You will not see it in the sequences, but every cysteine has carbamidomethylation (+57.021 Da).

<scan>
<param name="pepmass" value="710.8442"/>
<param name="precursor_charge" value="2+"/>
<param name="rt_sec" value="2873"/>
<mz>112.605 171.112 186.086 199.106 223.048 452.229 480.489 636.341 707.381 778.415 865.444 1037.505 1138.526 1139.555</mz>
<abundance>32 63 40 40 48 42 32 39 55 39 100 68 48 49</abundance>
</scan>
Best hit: ANPTGDSAAAIYNR
Est. probability: 0.99
Also possible: nothing close
PTMs: none; Molecular formula: C59H93N19O22; Calculated monoisotopic mass: 1419.6743 Da; Precursor mass error: -0.3 ppm; Matched intensity: 77%; Cleavages seen: 8 of 13; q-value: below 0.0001; Source protein: Pneumococcal histidine triad protein A (phpA, A0A0H2ZRF0); Protein positions: 609-622; Taxon: Streptococcus pneumoniae
Annotation:
| m/z | ion |
|---|---|
| 171.112 | int(PT-CO) |
| 186.086 | b2 |
| 199.106 | int(PT) |
| 452.229 | y3 |
| 636.341 | y5 |
| 707.381 | y6 |
| 778.415 | y7 |
| 865.444 | y8 |
| 1037.505 | y10 |
| 1138.526 | y11 |

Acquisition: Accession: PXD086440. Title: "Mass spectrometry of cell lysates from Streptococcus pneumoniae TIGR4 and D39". Species in the dataset: Streptococcus pneumoniae TIGR4 and Streptococcus pneumoniae D39. Cell lysates of Streptococcus pneumoniae strains TIGR4, a TIGR4 prp deletion mutant and D39 were fractionated by size-exclusion chromatography to identify an unknown protease. Protein bands from SDS-PAGE of the collected fractions were excised and identified by LC-MS/MS. The digestion used trypsin. MS/MS acquired on Q Exactive HF.